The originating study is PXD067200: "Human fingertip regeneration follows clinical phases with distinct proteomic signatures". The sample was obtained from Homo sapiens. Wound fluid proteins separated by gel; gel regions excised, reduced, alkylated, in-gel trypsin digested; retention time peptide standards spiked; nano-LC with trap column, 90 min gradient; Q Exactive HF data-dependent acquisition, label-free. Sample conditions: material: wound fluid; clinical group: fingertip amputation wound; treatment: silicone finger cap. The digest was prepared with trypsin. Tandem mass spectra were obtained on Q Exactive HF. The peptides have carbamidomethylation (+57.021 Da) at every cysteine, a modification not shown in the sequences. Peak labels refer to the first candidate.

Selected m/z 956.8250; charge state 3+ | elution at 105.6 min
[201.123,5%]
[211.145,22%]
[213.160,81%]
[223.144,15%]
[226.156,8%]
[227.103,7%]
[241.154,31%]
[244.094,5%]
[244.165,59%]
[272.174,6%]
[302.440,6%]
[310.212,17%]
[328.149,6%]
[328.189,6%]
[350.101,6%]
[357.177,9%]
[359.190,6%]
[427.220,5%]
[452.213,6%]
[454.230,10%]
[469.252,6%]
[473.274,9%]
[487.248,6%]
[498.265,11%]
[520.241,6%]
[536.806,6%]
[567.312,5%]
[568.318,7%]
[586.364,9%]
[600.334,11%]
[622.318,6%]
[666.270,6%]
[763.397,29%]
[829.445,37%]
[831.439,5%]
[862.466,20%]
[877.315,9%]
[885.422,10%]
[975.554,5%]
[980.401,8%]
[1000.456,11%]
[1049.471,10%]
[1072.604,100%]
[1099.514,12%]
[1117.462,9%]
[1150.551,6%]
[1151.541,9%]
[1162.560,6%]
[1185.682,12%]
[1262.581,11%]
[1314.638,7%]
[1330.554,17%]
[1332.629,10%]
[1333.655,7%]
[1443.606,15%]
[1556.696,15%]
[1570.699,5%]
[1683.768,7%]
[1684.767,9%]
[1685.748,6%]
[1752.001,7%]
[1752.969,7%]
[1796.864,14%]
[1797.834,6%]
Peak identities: y2 at 244.17, y3 at 359.19, y4 at 487.25, y5 at 600.33, y6 at 763.40, y7 at 862.47, y8 at 975.55, y9 at 1072.60, y9^2+ at 536.81, y10 at 1185.68, y15 at 1752.00, y22^2+ at 1314.64, b2 at 241.15, b3 at 328.19, b8 at 980.40, b9 at 1117.46, b13 at 1570.70, b14 at 1683.77, b15 at 1796.86, y2-H2O at 226.16, b2-H2O at 223.14, a2 at 213.16, int(PL) at 211.15, int(EN) at 244.09, int(PLV) at 310.21, int(SM[+15.9949]D) at 350.10, int(LNE) at 357.18, int(PLNE) at 454.23, int(PLVY) at 473.27, int(YIQD) at 520.24, int(PLNEL) at 567.31, int(PLVYI) at 586.36, b14 M+1 at 1684.77
Match: [+42.0106]-VVSM[+15.9949]DENFHPLNELIPLVYIQDPK
Confidence: very likely, 85%
Competing matches: n/a
Explained intensity: 66%
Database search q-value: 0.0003
Measured neutral mass: 2867.453 Da
Residues the ladder does not order: V1-V2, M4-F8, P10-E13, P23-K24